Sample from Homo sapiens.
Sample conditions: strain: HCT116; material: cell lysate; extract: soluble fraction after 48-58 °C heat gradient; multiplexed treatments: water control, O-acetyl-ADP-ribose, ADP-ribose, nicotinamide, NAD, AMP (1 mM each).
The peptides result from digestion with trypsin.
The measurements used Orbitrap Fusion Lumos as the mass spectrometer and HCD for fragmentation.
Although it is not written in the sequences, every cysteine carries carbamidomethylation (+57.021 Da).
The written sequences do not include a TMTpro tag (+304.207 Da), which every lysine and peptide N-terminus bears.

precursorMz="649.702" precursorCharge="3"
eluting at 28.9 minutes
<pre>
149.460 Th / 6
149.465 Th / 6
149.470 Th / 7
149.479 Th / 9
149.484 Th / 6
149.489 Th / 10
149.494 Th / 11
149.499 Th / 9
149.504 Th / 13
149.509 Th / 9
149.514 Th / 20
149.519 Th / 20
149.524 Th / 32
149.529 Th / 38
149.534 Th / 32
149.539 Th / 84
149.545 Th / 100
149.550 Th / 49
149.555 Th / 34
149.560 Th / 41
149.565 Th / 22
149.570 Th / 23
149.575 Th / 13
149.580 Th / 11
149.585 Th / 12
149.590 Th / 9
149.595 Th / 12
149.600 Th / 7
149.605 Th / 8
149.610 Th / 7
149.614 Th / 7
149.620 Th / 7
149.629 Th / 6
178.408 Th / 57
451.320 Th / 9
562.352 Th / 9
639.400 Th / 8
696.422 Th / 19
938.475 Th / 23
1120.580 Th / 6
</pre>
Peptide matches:
1) SVASSSDISLGSTK, 85%
Chemical formula: C70[13C]14H145N17[15N]4O30
Intensity explained: 9%
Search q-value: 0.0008
Protein: E3 ubiquitin-protein ligase HECTD1 (HECTD1, Q9ULT8)
Taxon: Homo sapiens
Observed mass: 1946.084 Da
Annotated peaks: y1 at 451.320, y3 at 639.400, y4 at 696.422, b3 at 562.352, b7 at 938.475, b9-18 at 1120.580